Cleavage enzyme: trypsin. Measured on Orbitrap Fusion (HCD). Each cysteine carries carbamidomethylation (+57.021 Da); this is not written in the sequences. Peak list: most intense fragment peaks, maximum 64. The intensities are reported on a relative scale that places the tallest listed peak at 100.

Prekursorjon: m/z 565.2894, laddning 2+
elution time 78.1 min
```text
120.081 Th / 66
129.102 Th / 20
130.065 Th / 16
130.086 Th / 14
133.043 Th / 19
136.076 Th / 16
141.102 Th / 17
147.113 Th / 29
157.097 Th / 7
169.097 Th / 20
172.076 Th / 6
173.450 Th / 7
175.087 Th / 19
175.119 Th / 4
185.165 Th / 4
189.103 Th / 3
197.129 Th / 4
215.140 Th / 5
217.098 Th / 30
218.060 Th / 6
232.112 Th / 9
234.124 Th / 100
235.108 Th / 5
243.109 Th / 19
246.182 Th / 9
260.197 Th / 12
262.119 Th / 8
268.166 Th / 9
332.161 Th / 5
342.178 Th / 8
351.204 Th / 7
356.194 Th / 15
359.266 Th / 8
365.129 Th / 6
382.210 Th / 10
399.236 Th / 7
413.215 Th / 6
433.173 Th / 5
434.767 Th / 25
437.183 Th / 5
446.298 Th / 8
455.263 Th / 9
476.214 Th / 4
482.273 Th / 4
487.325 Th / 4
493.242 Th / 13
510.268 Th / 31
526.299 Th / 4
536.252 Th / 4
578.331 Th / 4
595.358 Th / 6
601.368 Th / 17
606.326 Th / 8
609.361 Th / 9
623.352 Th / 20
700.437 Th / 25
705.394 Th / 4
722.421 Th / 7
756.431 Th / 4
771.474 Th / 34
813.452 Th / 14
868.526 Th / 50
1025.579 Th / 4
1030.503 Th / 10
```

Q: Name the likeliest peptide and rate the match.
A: VGCGFYSVIK
Confidence: very high

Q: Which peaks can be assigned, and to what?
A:
immonium F: 120.081
a2: 129.102
y1-NH3: 130.086
immonium C(cam): 133.043
immonium Y: 136.076
y1: 147.113
b2: 157.097
y2: 260.197
y3: 359.266
int(CGF): 365.129
y4: 446.298
y5: 609.361
y6: 756.431
y7: 813.452
y9: 1030.503
Probably co-isolated: NFPAVNQIVK (2+), giving y2 246.182, b2 262.119, y4 487.325, y5 601.368, y6 700.437, y7 771.474, y8 868.526